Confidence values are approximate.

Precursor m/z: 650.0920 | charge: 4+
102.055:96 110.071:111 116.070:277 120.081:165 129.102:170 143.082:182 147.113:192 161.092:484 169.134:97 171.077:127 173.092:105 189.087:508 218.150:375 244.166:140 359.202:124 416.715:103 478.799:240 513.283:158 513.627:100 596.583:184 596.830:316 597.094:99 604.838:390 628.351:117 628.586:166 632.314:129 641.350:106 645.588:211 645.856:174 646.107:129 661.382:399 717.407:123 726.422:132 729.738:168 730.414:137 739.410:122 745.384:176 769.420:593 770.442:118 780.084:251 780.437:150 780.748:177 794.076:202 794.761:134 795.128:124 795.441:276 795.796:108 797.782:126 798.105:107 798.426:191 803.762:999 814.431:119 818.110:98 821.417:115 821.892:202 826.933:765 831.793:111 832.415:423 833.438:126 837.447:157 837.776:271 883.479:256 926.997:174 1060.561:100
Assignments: 147.113: y1 +K, 218.150: y2 +A, 478.799: y8++, 604.838: y10++ +HD, 661.382: y11++ +L, 769.420: y13++ +SE, 513.283: y13+++, 826.933: y14++ +D, 883.479: y15++ +L, 926.997: y16++ +S, 780.084: y20+++, 803.762: y21+++ +A, 837.447: y22+++ +T, 189.087: b2 +ST, 745.384: b7, 832.415: b8 +S, 416.715: b8++, 794.076: b21+++, 129.102: y1-H2O, 171.077: b2-H2O, 161.092: a2, 645.588: prec-H2O++++, 173.092: int(TA), 102.055: immonium E, 110.071: immonium H, 837.776: y22+++ isotope
Best match: STATRDISLDSELHDLRLNLEAK (99%)
Mods: none | Elemental formula: C109H185N33O40 | Calculated mass: 2596.3457 Da | Precursor error: -2.6 ppm | Explained intensity: 59% | Protein: Thyroid receptor-interacting protein 11 (TRIP11, Q15643) | Organism: Homo sapiens

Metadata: The sample analysed here came from Homo sapiens. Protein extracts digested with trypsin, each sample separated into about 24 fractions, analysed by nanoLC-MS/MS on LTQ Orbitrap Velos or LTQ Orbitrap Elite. Protease for the digest: trypsin. Fragmentation type: HCD.